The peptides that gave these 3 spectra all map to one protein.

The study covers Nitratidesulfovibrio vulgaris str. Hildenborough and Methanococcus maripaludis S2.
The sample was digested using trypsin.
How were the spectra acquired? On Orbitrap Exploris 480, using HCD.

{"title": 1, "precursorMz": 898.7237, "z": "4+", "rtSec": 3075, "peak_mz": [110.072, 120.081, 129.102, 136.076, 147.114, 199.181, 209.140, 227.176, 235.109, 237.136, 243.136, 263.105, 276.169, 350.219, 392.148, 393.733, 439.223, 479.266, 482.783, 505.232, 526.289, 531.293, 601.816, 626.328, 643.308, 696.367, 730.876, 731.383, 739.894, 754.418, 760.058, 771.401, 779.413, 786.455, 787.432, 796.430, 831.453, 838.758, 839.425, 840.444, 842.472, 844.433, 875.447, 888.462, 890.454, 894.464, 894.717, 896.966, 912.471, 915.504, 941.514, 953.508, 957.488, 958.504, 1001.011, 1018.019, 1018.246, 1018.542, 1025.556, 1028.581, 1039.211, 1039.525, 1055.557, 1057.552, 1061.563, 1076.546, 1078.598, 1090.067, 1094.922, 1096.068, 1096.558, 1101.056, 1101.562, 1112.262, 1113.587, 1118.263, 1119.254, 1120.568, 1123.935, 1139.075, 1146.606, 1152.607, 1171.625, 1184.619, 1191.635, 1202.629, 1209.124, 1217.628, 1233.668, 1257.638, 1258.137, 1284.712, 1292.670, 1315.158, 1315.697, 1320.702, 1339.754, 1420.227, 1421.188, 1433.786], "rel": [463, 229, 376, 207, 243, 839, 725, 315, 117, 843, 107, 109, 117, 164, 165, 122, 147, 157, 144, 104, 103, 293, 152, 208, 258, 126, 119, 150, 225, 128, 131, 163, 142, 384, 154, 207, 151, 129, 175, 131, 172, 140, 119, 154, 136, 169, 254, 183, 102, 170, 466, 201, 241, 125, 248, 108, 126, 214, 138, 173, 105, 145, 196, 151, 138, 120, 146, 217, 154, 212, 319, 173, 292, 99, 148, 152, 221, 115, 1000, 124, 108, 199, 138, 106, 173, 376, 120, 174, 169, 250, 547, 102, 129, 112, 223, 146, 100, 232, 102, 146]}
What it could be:
- HVIEFKPLNPSESISNLENQIFNGLKGFYEK | 0.99
Peaks accounted for: 237.136 b(2), 209.140 a(2), 1258.137 y(22)++ M+1, 941.514 y(8), 110.072 immonium H, 129.102 y(1)-H2O, 1202.629 y(10), 531.293 b(14)+++, 1101.562 y(19)++ M+1, 643.308 y(5), 894.717 prec-NH3++++ M+1, 1257.638 y(22)++, 1001.011 y(17)++, 147.114 y(1), 957.488 y(16)++, 120.081 immonium F, 739.894 b(13)++, 1315.697 y(11), 1119.254 y(29)+++, 626.328 b(5), 796.430 b(14)++, 136.076 immonium Y, 953.508 b(17)++, 1055.557 y(9), 896.966 b(16)++, 1101.056 y(19)++, 894.464 prec-NH3++++, 350.219 b(3), 771.401 y(6), 479.266 b(4), 787.432 b(14)-H2O++, 888.462 b(16)-NH3++, 601.816 y(10)++, 1057.552 y(18)++, 731.383 b(13)-NH3++, 439.223 y(3), 1078.598 b(9), 482.783 b(8)++, 779.413 y(13)++, 1061.563 b(9)-NH3, 838.758 y(22)+++, 754.418 b(6), 696.367 b(12)++, 1139.075 b(20)++, 1209.124 y(21)++, 730.876 b(13)-H2O++, 276.169 internal-FK, 1018.019 b(18)++, 243.136 internal-IE, 1184.619 y(10)-H2O

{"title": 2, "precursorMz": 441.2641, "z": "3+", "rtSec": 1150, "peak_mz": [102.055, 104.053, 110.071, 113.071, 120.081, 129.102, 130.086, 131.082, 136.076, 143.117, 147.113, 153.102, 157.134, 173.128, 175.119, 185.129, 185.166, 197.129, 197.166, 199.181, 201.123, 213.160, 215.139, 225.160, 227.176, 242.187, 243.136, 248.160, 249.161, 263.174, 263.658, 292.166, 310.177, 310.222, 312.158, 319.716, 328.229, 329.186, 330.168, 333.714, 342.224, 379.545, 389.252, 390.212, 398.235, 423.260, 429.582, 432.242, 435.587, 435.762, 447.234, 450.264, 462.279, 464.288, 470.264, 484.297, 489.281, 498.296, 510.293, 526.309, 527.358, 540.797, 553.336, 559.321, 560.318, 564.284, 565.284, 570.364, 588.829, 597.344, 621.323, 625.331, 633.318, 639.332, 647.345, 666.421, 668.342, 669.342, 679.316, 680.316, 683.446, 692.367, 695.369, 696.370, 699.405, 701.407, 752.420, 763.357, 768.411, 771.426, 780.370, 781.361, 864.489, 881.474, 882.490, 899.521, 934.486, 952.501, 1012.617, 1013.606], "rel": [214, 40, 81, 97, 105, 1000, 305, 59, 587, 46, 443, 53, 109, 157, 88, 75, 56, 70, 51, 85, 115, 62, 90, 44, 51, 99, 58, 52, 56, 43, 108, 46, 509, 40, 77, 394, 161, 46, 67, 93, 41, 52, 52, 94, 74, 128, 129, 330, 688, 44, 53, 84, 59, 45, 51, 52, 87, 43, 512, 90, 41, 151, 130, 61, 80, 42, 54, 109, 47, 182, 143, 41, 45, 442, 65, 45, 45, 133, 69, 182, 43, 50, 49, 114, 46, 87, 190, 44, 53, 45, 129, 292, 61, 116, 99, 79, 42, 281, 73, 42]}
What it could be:
- KLKAELESLYK | 0.99
Peaks accounted for: 129.102 y(1)-H2O, 435.587 prec-NH3+++, 136.076 immonium Y, 510.293 y(4), 310.177 y(2), 147.113 y(1), 639.332 y(5), 130.086 y(1)-NH3, 952.501 y(8), 102.055 immonium E, 752.420 y(6), 597.344 y(10)++, 173.128 internal-SL-CO, 540.797 y(9)++, 621.323 y(5)-H2O, 553.336 b(5)-NH3, 423.260 y(3), 201.123 internal-SL, 570.364 b(5), 242.187 b(2), 882.490 b(8)-NH3, 333.714 b(6)-NH3++, 215.139 internal-EL-CO, 450.264 b(8)++, 899.521 b(8), 312.158 internal-LES-H2O, 398.235 b(7)-NH3++, 330.168 internal-LES, 243.136 internal-EL, 588.829 y(10)-NH3++, 292.166 y(2)-H2O, 666.421 b(6)-NH3, 225.160 b(2)-NH3, 498.296 b(9)-NH3++, 683.446 b(6), 934.486 y(8)-H2O, 342.224 b(6)++

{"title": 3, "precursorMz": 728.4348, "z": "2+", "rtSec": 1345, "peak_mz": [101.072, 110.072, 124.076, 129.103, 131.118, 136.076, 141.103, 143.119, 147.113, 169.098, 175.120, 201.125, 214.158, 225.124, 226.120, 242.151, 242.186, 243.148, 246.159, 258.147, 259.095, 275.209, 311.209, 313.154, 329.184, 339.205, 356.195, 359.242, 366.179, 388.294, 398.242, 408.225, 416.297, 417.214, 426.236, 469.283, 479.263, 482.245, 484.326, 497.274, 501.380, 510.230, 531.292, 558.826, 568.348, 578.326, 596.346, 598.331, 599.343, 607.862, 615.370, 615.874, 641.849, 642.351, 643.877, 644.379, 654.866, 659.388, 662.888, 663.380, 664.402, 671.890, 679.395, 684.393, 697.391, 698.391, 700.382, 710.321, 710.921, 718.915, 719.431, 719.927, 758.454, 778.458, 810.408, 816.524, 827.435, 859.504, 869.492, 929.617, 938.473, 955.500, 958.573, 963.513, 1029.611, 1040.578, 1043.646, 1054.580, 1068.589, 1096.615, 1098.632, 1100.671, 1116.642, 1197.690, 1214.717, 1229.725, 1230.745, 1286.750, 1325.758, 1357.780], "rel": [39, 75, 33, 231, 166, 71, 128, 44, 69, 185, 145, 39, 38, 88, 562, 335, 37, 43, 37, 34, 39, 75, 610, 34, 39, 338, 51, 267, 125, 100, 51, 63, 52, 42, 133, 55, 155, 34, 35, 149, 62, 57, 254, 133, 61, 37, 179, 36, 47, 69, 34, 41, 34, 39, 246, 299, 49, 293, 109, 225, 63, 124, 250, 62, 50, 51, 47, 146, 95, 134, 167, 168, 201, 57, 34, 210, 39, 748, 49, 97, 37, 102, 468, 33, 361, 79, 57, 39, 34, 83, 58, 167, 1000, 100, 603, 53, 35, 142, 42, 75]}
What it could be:
- IQNGNLSEVILKK | 0.99
Peaks accounted for: 1214.717 y(11), 242.151 b(2), 129.103 y(1)-H2O, 663.380 y(12)-NH3++, 816.524 y(7), 719.927 prec-NH3++, 1100.671 y(10), 719.431 prec-H2O++, 671.890 y(12)++, 662.888 y(12)-H2O++, 955.500 b(9), 1197.690 y(11)-NH3, 388.294 y(3), 929.617 y(8), 225.124 b(2)-NH3, 275.209 y(2), 147.113 y(1), 607.862 y(11)++, 501.380 y(4), 1043.646 y(9), 510.230 b(5)-NH3, 356.195 b(3), 599.343 y(11)-NH3++, 1325.758 y(12)-NH3, 101.072 immonium Q, 214.158 a(2), 938.473 b(9)-NH3

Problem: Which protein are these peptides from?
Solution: Gamma-glutamyl:cysteine ligase YbdK (ATP-grasp superfamily) (MMP0437, Q6M035, Methanococcus maripaludis).

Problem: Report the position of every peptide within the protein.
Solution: HVIEFKPLNPSESISNLENQIFNGLKGFYEK (50-80), KLKAELESLYK (299-309), IQNGNLSEVILKK (330-342).

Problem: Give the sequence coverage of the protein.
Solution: Residue count: 55 covered of 367 total (15%).